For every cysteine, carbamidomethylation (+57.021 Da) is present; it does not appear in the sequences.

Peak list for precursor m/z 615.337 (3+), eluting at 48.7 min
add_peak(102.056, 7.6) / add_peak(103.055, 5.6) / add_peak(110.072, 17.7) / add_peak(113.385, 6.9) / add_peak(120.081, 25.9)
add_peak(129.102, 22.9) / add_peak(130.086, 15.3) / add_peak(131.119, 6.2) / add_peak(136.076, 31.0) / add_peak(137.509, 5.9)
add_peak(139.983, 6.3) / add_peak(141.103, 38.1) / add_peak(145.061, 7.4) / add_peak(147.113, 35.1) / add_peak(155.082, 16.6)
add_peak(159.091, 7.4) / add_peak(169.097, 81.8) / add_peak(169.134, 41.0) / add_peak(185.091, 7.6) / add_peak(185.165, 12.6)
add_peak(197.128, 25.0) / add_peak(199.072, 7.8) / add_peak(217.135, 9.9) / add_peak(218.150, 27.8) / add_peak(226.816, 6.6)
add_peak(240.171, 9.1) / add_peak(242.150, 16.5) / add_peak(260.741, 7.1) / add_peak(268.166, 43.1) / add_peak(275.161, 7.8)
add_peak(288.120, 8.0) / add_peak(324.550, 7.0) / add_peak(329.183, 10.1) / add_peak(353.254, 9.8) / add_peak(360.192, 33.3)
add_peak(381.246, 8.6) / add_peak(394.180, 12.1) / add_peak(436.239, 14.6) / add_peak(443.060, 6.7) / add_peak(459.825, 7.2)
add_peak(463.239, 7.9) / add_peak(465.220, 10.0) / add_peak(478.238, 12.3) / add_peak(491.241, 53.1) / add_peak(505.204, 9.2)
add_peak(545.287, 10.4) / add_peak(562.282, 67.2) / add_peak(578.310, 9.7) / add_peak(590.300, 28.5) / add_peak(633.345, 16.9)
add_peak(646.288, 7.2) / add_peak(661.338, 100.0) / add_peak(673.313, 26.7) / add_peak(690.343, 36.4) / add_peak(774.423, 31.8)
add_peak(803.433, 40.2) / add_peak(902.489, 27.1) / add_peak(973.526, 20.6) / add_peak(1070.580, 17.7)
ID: PVYMVAIPAVIQAGSEAK [very strong, 99%]
Elemental formula: C84H138N20O24S; Share of listed intensity explained: 73%; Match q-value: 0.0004; Residues whose order the peaks leave open: P1-V2, M4-V5, A13-E16
Assigned peaks:
ion	m/z
b6	661.338
internal PA	169.097
y6	562.282
internal PAV	268.166
a2	169.134
y8	803.433
internal PA-CO	141.103
y7	690.343
y1	147.113
b3	360.192
b7	774.423
immonium Y	136.076
b5	590.300
y2	218.150
y9	902.489
y7-NH3	673.313
b2	197.128
y1-H2O	129.102
y10	973.526
y11	1070.580
a6	633.345
internal IQ	242.150
y1-NH3	130.086
internal VYM	394.180
y3-H2O	329.183
internal YMVA	465.220
internal SEA	288.120
immonium E	102.056
internal GS	145.061

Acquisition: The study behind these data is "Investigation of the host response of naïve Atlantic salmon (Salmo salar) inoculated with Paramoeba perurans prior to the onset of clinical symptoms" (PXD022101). The sample originates from Salmo salar. Recorded for this sample: material: blood serum. The protein sample was treated with trypsin for digestion. The instrument in this experiment was Q Exactive; ions were fragmented by HCD.